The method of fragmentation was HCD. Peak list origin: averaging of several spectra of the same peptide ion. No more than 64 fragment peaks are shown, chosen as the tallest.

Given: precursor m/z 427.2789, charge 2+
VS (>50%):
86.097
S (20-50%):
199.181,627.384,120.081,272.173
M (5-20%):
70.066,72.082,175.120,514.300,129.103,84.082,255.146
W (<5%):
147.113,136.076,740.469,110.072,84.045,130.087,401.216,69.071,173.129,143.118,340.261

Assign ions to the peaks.
70.066: imm P, 84.045: imm E-H2O, 86.097: imm L/I, 175.120: y(1), 199.181: a(2), 255.146: y(2)-NH3, 272.173: y(2), 340.261: b(3), 401.216: y(3), 514.300: y(4), 627.384: y(5), 740.469: y(6)

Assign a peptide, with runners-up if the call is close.
1) IILLEPR: 0.99

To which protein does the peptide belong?
ATP-dependent RNA helicase HrpB (hrpB, P37024), residues 51 to 57.